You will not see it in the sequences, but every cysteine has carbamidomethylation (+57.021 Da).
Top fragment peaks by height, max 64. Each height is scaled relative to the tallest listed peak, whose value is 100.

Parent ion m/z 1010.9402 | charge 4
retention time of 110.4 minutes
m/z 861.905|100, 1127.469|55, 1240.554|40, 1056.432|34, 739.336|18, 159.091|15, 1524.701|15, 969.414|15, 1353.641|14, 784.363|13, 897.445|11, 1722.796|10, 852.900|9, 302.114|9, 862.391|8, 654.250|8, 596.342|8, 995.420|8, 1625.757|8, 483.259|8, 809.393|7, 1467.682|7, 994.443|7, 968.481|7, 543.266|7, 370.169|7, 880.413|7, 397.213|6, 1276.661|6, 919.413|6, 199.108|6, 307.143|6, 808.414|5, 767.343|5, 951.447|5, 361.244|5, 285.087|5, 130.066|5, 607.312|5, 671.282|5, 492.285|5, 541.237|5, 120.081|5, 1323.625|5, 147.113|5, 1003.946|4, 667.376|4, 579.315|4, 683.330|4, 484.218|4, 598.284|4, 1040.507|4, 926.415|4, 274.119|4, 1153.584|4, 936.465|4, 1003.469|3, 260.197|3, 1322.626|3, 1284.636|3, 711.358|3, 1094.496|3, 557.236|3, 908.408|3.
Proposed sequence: no peptide assigned

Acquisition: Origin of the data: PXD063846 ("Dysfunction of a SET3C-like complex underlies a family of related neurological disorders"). The material is from Mus musculus. Recorded for this sample: strain: Flp-In T-REx 293; material: cells; genotype: TBLR1 knockout; treatment: bait: wild-type TBLR1-mCherry. The digestion used trypsin. Ion dissociation was performed by HCD.